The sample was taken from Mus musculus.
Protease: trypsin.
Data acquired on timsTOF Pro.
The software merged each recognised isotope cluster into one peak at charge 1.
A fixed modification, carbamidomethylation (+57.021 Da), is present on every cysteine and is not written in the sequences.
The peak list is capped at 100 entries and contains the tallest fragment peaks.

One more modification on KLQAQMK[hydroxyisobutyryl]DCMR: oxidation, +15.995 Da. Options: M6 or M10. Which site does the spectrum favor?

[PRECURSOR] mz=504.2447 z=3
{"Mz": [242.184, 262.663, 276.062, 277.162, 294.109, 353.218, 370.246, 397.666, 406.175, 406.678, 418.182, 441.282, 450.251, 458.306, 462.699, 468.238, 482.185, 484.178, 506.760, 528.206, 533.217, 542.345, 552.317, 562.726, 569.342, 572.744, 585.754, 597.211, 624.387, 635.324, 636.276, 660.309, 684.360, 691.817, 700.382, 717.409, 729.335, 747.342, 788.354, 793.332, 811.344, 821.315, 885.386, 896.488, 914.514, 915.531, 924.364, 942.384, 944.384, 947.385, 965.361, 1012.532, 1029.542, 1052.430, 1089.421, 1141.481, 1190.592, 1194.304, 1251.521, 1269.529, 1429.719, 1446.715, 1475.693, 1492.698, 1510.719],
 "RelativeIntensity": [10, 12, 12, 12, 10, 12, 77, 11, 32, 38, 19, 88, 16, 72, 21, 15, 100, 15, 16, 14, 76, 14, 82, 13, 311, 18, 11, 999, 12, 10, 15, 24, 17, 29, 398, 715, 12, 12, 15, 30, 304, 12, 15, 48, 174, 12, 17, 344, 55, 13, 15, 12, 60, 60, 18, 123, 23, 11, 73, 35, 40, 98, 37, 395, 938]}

Ion evidence (y(4) at 597.211, b(6) at 700.382 and y(5) at 811.344) fits M10, not M6. The site is M10, that is, KLQAQMK[hydroxyisobutyryl]DCM[Oxidation]R.

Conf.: 0.90
Labelled peaks: 242.184 is b(2), 353.218 is b(3)-NH3, 370.246 is b(3), 397.666 is y(5)-NH3++, 406.175 is y(5)++, 441.282 is b(4), 482.185 is y(3), 506.760 is b(8)-NH3++, 533.217 is y(4)-CH4SO, 552.317 is b(5)-NH3, 562.726 is y(8)-NH3++, 569.342 is b(5), 597.211 is y(4), 691.817 is y(10)++, 700.382 is b(6), 747.342 is y(5)-CH4SO, 793.332 is y(5)-H2O, 811.344 is y(5), 914.514 is b(7), 942.384 is y(6), 1029.542 is b(8), 1052.430 is y(7)-H2O, 1141.481 is y(8), 1251.521 is y(9)-H2O, 1269.529 is y(9), 1510.719 is precursor